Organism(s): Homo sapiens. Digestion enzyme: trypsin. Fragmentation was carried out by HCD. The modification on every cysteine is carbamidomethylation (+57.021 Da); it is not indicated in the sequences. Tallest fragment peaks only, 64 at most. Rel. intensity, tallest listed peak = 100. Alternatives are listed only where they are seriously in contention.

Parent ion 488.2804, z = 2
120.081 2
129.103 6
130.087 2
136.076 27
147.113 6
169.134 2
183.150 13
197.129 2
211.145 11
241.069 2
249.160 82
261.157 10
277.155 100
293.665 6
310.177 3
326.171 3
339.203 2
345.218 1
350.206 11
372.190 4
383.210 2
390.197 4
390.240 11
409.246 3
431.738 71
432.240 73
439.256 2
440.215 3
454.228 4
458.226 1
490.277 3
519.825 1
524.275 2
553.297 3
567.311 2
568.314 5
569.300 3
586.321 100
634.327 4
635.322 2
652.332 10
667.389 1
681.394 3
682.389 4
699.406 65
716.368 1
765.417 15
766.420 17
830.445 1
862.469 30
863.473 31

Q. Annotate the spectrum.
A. y_1 (147.113) | y_2 (261.157) | y_3 (390.197) | y_5 (586.321) | y_5^2 (293.665) | y_6 (699.406) | y_6^2 (350.206) | y_7 (862.469) | y_7^2 (431.738) | b_2 (277.155) | b_3 (390.240) | y_1-H2O (129.103) | y_1-NH3 (130.087) | y_3-H2O (372.190) | y_5-NH3 (569.300) | a_2 (249.160) | internal-PV-CO (169.134) | internal-LP-CO (183.150) | internal-PV (197.129) | internal-LP (211.145) | internal-PVQ[Deamidated] (326.171) | internal-LPVQ[Deamidated] (439.256) | internal-PVQ[Deamidated]N (440.215) | imm(Y) (136.076) | y_7^2 13C (432.240) | y_7 13C (863.473)

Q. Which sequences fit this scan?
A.
- LYLPVQ[Deamidated]NK, fairly high

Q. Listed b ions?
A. b2 and b3.